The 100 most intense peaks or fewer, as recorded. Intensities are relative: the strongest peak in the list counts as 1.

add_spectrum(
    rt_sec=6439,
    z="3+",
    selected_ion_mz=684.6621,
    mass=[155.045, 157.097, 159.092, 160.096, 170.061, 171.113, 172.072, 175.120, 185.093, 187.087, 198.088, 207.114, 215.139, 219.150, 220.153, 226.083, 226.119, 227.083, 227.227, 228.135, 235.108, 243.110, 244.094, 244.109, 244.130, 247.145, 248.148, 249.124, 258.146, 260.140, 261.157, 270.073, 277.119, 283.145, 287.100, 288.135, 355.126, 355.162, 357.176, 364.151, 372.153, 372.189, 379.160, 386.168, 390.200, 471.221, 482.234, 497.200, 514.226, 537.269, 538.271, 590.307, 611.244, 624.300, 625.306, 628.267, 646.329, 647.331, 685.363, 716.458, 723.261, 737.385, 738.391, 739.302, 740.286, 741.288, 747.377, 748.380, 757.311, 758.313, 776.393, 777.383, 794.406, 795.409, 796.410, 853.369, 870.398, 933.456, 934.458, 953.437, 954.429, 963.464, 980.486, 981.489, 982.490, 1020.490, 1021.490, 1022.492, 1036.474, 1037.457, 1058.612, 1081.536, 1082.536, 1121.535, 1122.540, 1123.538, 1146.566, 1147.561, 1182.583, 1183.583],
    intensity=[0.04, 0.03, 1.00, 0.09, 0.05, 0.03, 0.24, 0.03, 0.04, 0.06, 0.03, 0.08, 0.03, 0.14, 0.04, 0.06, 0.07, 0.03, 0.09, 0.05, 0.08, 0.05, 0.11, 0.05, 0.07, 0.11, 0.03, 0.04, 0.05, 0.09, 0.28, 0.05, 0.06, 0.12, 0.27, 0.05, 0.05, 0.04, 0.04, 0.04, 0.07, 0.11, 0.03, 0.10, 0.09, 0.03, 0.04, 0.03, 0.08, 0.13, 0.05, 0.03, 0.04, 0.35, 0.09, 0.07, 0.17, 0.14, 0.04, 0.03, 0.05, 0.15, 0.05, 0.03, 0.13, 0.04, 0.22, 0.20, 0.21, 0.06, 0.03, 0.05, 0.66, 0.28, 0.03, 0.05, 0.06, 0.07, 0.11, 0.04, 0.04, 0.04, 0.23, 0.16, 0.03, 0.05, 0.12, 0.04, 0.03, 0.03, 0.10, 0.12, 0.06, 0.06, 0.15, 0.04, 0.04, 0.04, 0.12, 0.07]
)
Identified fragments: y2 (261.157); y3 (390.200); y4 (537.269); y5 (624.300); y6 (737.385); y7 (794.406); y8 (980.486); y9 (1081.536); y10 (1182.583); b2 (172.072); b3 (287.100); b4 (386.168); b5 (514.226); b6 (628.267); b7 (757.311); b8 (870.398); y2-NH3 (244.130); y3-H2O (372.189); y7-H2O (776.393); y7-NH3 (777.383); y8-NH3 (963.464); y8-NH3^2+ (482.234); b2-NH3 (155.045); b3-NH3 (270.073); b5-NH3 (497.200); b6-NH3 (611.244); b7-H2O (739.302); b7-NH3 (740.286); b8-NH3 (853.369); b9-H2O (953.437); internal-GL (171.113); internal-SF-CO (207.114); internal-LT (215.139); internal-NE-H2O (226.083); internal-VQ (228.135); internal-SF (235.108); internal-QN (243.110); internal-NE (244.094); internal-WG (244.109); internal-FE-CO (249.124); internal-GLS (258.146); internal-TW-CO (260.140); internal-FE (277.119); internal-TW (288.135); internal-NEL (357.176); internal-SFE (364.151); internal-QNE (372.153); internal-VQNE (471.221); immonium W (159.092); immonium W 13C (160.096); y4 13C (538.271); y5 13C (625.306); y6 13C (738.391); b7-NH3 13C (741.288); b7 13C (758.313); y7 13C (795.409); y7 13C2 (796.410); y8 13C (981.489); y8 13C2 (982.490); y9 13C (1082.536); y10 13C (1183.583)
Proposed peptide: NGDVQNELTTWGLSFENK (99%)
Calculated monoisotopic mass: 2050.9596 Da | Precursor error: +2.4 ppm | Share of listed intensity explained: 71% | Backbone bonds with an ion: 15 of 17 | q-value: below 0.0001 | Precursor neutral mass: 2050.964 Da | Order taken from the database: N1-G2, N17-K18

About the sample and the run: Sample: Danio rerio. Anti-GFP agarose immunoprecipitation from oocyte or embryo lysates, on-bead tryptic digestion; nanoLC (PepMap C18, 120 min gradient) on Orbitrap Exploris 480 or Orbitrap Eclipse with FAIMS, data-dependent acquisition. The peptides come from proteins digested with trypsin. Ion dissociation was performed by HCD.